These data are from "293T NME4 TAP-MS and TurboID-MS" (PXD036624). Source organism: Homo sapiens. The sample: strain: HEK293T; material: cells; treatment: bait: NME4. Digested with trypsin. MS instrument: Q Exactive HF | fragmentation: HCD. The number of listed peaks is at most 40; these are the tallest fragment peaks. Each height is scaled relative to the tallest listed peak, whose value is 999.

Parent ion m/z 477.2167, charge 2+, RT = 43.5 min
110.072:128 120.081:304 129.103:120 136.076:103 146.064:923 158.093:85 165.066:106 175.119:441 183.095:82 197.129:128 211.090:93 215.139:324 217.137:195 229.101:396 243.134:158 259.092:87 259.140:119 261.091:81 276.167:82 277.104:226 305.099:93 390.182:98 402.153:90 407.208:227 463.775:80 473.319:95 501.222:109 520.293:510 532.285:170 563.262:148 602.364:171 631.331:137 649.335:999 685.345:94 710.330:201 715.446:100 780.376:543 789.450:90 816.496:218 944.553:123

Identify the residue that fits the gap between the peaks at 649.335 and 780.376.
Gap of 131.041 observed, consistent with residue mass 131.040 for methionine (M).

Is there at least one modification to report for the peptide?
Yes. On the peptide: an acetaldehyde adduct on the N-terminus and oxidation on M1.

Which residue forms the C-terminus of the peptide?
Arginine, i.e. R.

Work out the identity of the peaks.
175.119: y1 +R
276.167: y2 +T
407.208: y3 +M
520.293: y4 +I
649.335: y5 +E
780.376: y6 +M
305.099: b2 +(+26)-M(ox)M
158.093: y1-NH3
259.140: y2-NH3
390.182: y3-NH3
631.331: y5-H2O
146.064: a1
277.104: a2
215.139: internal-EI-CO
243.134: internal-EI
261.091: internal-ME

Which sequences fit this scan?
(+26)-M(ox)MEIMTR
ID confidence: 85%
Other contenders: something unlisted (confidence 15%)

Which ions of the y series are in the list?
y1, y2, y3, y4, y5 and y6.

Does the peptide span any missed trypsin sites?
Missed cleavages: none.